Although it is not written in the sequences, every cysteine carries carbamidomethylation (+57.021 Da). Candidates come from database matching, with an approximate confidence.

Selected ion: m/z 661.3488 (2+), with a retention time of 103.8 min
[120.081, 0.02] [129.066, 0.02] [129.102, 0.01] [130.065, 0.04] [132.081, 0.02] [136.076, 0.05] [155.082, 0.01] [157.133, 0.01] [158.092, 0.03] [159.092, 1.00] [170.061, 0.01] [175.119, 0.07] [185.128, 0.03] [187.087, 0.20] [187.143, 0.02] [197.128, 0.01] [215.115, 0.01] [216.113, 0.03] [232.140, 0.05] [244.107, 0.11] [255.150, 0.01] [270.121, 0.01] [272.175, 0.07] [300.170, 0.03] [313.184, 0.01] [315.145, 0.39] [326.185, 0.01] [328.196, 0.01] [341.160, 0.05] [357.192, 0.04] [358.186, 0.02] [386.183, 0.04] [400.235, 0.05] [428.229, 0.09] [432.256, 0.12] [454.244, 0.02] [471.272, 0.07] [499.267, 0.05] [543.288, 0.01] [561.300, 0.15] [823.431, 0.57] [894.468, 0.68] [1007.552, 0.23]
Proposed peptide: AGWLAYVESLGR (prob. 99%)
Chemical formula: C61H92N16O17; Calculated mass: 1320.6826 Da; Bonds covered: 8 of 11; Stretches of unproven order: A1-G2, Y6-V7, S9-L10
Peaks accounted for:
* 129.066 = b2
* 136.076 = imm Y
* 157.133 = LA-CO internal
* 158.092 = y1-NH3
* 159.092 = imm W
* 175.119 = y1
* 185.128 = LA internal
* 215.115 = y2-NH3
* 216.113 = GW-CO internal
* 232.140 = y2
* 244.107 = GW internal
* 272.175 = WL-CO internal
* 300.170 = WL internal
* 315.145 = b3
* 328.196 = y3-NH3
* 357.192 = GWL internal
* 400.235 = a4
* 428.229 = b4
* 432.256 = y4
* 471.272 = a5
* 499.267 = b5
* 543.288 = y5-H2O
* 561.300 = y5
* 823.431 = y7
* 894.468 = y8
* 1007.552 = y9

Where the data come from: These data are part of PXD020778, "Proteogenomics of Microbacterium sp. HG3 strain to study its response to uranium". The sample derives from Microbacterium sp. Sample details: strain: HG3. The protein sample was treated with trypsin for digestion. Analysis was carried out on Q Exactive HF.